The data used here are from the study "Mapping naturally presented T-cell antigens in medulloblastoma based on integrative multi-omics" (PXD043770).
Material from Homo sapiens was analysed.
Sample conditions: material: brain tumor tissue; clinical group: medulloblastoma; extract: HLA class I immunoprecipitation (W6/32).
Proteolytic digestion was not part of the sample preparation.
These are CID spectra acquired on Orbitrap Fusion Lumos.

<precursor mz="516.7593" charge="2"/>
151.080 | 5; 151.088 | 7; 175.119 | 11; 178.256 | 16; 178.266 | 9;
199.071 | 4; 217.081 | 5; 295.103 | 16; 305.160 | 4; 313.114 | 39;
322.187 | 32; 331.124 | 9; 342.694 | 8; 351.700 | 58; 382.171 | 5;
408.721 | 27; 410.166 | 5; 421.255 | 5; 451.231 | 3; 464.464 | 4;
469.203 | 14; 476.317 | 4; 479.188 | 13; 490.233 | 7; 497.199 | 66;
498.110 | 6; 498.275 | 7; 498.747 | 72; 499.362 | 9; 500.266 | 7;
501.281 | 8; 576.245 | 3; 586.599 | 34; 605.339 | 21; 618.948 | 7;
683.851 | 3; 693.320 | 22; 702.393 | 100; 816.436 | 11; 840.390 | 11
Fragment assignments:
- 175.12: y1
- 199.07: b2-H2O
- 217.08: b2
- 305.16: y2-NH3
- 313.11: b3-H2O
- 322.19: y2
- 331.12: b3
- 342.69: y6-H2O^2+
- 351.70: y6^2+
- 408.72: y7^2+
- 410.17: b4-H2O
- 421.26: y3
- 497.20: b5-H2O
- 501.28: y4-NH3
- 605.34: y5
- 693.32: b7-H2O
- 702.39: y6
- 816.44: y7
- 840.39: b8-H2O
Top hit: ESNPSPVFR [near certain, 99%]
Molecular formula: C45H69N13O15
Calculated monoisotopic mass: 1031.5036 Da
Matched intensity: 64%
Backbone bonds with an ion: 6 of 8
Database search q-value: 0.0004
Precursor neutral mass: 1031.504 Da
Residues the ladder does not order: E1-S2, S5-P6